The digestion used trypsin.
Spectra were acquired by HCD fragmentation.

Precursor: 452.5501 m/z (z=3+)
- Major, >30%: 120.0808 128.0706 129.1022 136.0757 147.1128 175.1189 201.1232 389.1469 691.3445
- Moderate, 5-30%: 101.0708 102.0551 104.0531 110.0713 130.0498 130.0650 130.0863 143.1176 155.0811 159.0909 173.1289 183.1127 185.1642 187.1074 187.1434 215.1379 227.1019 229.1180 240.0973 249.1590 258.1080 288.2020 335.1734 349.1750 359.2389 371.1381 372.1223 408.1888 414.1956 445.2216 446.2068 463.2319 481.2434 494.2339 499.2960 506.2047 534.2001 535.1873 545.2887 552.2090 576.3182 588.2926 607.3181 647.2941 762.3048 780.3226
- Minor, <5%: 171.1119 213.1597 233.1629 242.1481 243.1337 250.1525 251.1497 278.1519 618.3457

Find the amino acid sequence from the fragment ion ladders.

The precursor ion at m/z 452.5501 carries charge 3+, so its neutral mass is 1354.628 Da.

With water plus a proton (19.018) as the starting point, the y ladder from the C-terminus reads:
y1 147.1128: +128.0950 = K
y2 278.1519: +131.0391 = M
y3 335.1734: +57.0215 = G
y4 463.2319: +128.0585 = Q
y5 576.3182: +113.0863 = L/I
y6 691.3445: +115.0263 = D
Last y ion to whole peptide (MH+): 664.29 = residues left unassigned

b series, read from the N-terminus, beginning at a proton (1.007):
b2 258.1080: +257.1007 = perhaps A + W, or C(+57.02) + P, or E + Q (order unknown)
b3 389.1469: +131.0389 = M
b4 552.2090: +163.0621 = Y
b6 780.3226: +228.1136 = perhaps D + L/I, or E + V (order unknown)

Given the precursor mass, the b ion at 552.2090 and the y ion at 691.3445 break bonds that are 113.09 apart: L/I

These singly charged ions give only part of the sequence: [257.1007 Da]MYLDLQGMK. L = Leu or Ile.

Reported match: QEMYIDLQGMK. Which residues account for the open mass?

- QE: calculated 257.101, observed 257.1007
Total: 1354.626 Da calculated, 1354.628 Da from the precursor.

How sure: 99%
What each peak is: 147.1128: y1, 278.1519: y2, 335.1734: y3, 463.2319: y4, 576.3182: y5, 691.3445: y6, 258.1080: b2, 389.1469: b3, 552.2090: b4, 780.3226: b6, 129.1022: y1-H2O, 130.0863: y1-NH3, 445.2216: y4-H2O, 446.2068: y4-NH3, 240.0973: b2-H2O, 371.1381: b3-H2O, 372.1223: b3-NH3, 534.2001: b4-H2O, 535.1873: b4-NH3, 647.2941: b5-H2O, 762.3048: b6-H2O, 101.0708: a1, 201.1232: int. ID-CO, 229.1180: int. ID, 242.1481: int. LQ, 414.1956: int. DLQG, 102.0551: imm. E, 104.0531: imm. M, 136.0757: imm. Y